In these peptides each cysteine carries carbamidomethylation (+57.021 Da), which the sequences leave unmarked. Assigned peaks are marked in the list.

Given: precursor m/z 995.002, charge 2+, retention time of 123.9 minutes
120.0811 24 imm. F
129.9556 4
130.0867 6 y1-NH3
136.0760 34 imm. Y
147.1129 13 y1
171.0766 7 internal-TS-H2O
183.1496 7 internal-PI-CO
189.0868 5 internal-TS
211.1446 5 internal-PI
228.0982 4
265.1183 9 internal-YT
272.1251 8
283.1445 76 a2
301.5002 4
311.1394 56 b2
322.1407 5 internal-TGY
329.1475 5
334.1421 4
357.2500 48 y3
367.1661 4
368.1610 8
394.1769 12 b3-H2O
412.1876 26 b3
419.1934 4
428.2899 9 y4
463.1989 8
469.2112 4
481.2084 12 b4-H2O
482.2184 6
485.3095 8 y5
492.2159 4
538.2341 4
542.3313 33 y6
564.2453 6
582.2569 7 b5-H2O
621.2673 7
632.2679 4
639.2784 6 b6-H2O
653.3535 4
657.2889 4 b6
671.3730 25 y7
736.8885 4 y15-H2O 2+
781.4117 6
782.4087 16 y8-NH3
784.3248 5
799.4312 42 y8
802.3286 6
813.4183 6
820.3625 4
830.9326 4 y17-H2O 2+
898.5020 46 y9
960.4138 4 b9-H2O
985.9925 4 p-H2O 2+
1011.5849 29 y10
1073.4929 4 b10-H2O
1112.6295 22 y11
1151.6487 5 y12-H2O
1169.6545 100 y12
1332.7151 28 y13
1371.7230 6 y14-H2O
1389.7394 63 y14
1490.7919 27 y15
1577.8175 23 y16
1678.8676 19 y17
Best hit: FYTSTGYGTLVQEGGAPIK
Est. probability: 99%
Mods: none
Explained intensity: 88%
Backbone bonds with an ion: 16 of 18
Measured neutral mass: 1987.989 Da
Order taken from the database: F1-Y2, P17-I18

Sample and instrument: The sample: organism: Gallus gallus; fraction: high-pH fraction 7. The proteins had been digested by trypsin. The fragmentation method was HCD, and the measurements were made on Q Exactive.